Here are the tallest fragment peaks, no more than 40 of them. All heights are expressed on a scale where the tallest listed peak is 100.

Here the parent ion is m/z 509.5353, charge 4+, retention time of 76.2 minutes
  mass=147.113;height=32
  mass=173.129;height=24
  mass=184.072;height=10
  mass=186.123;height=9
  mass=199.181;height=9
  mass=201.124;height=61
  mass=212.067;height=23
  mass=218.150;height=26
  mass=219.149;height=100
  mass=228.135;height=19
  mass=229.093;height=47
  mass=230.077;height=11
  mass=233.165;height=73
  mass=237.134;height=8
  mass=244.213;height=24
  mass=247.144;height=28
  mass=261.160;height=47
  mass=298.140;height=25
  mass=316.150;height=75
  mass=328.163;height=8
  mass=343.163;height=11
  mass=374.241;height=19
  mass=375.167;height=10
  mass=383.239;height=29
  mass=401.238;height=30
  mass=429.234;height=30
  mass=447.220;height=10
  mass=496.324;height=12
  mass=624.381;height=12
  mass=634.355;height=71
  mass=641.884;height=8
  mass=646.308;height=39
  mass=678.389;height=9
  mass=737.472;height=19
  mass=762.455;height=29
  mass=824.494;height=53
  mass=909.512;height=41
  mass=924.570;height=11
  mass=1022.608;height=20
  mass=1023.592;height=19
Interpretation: ISDILNDINNVSLQLHVK
Probability correct: 0.99
Formula: C89H151N25O29
Precursor error: +0.6 ppm
Explained intensity: 37%
Protein match: Serine hydroxymethyltransferase (glyA, P56089)
Organism: Helicobacter pylori
Measured neutral mass: 2034.112 Da
Order not shown by the fragments: I1-S2, L5-V11, H16-V17
Fragment ions:
  mass=147.113;height=32 = y1+
  mass=173.129;height=24 = a2+
  mass=184.072;height=10 = ?
  mass=186.123;height=9 = ?
  mass=199.181;height=9 = ?
  mass=201.124;height=61 = b2+
  mass=212.067;height=23 = ?
  mass=218.150;height=26 = ?
  mass=219.149;height=100 = ?
  mass=228.135;height=19 = ?
  mass=229.093;height=47 = ?
  mass=230.077;height=11 = ?
  mass=233.165;height=73 = ?
  mass=237.134;height=8 = ?
  mass=244.213;height=24 = ?
  mass=247.144;height=28 = ?
  mass=261.160;height=47 = ?
  mass=298.140;height=25 = b3-H2O+
  mass=316.150;height=75 = b3+
  mass=328.163;height=8 = internal NNV
  mass=343.163;height=11 = internal LND
  mass=374.241;height=19 = ?
  mass=375.167;height=10 = ?
  mass=383.239;height=29 = y3+
  mass=401.238;height=30 = a4+
  mass=429.234;height=30 = b4+
  mass=447.220;height=10 = ?
  mass=496.324;height=12 = y4+
  mass=624.381;height=12 = y5+
  mass=634.355;height=71 = ?
  mass=641.884;height=8 = ?
  mass=646.308;height=39 = ?
  mass=678.389;height=9 = ?
  mass=737.472;height=19 = y6+
  mass=762.455;height=29 = ?
  mass=824.494;height=53 = y7+
  mass=909.512;height=41 = ?
  mass=924.570;height=11 = ?
  mass=1022.608;height=20 = ?
  mass=1023.592;height=19 = ?

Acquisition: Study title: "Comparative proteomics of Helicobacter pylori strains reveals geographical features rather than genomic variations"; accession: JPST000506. Sample details: organism: Helicobacter pylori. Protease used: trypsin.